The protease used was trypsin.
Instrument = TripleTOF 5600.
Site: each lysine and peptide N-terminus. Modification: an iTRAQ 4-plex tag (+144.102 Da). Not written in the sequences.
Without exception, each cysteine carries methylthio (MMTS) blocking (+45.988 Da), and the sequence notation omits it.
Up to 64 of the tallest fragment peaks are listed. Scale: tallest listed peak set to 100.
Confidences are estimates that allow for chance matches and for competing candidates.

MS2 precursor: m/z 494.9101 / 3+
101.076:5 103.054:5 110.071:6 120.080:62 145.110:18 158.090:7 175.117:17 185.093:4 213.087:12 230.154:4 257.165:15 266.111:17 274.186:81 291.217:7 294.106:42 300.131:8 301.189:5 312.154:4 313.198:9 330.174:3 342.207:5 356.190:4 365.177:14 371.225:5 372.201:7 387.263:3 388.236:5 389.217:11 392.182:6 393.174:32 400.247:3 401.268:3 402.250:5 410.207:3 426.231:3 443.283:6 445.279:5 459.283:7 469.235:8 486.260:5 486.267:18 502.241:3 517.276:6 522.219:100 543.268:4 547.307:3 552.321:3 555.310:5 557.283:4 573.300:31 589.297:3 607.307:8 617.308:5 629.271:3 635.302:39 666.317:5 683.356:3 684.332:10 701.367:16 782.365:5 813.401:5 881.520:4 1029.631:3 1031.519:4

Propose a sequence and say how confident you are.
CVELFQSPDVR (confidence 0.99)

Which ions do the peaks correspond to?
175.117: y(1) +R; 274.186: y(2) +V; 389.217: y(3) +D; 486.267: y(4) +P; 573.300: y(5) +S; 701.367: y(6) +Q; 294.106: b(1) +C; 393.174: b(2) +V; 522.219: b(3) +E; 635.302: b(4) +L; 782.365: b(5) +F; 158.090: y(1)-NH3; 257.165: y(2)-NH3; 469.235: y(4)-NH3; 683.356: y(6)-H2O; 684.332: y(6)-NH3; 266.111: a(1); 365.177: a(2); 607.307: a(4); 185.093: int(SP); 213.087: int(PD); 312.154: int(PDV); 120.080: immonium F; 145.110: tag ion